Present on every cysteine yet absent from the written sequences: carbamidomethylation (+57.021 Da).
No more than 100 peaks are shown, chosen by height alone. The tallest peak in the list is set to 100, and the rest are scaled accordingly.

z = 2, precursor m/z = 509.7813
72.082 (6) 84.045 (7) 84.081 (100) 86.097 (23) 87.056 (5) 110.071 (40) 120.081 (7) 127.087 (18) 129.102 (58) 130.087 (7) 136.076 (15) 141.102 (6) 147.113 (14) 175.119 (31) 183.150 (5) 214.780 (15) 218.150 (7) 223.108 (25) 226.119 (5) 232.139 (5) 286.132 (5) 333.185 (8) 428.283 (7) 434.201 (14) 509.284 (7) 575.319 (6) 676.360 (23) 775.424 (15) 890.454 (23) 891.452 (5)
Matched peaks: 175.119 y1 | 333.185 y3 | 575.319 y5 | 676.360 y6 | 775.424 y7 | 890.454 y8 | 223.108 y4-NH3++ | 226.119 b2-H2O | 72.082 Imm-V | 84.045 Imm-E-H2O | 84.081 Imm-K-NH3 | 86.097 Imm-L/I | 891.452 y8 13C
Potential peptides:
1) KDVTLEASR [99%]
Modifications: none
Elemental formula: C42H75N13O16
Error: +2.5 ppm
Matched intensity: 54%
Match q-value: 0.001
Protein: Serine/threonine-protein phosphatase 2A 55 kDa regulatory subunit B (DPMN_098392, A0A9D4LEL6)
Position in protein: 418-426
Protein's organism: Dreissena polymorpha
Neutral mass: 1017.548 Da

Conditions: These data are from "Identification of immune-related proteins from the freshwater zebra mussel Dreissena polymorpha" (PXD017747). The sample derives from Dreissena polymorpha. Proteins were cut into peptides with trypsin. The measurements were made on Q Exactive HF.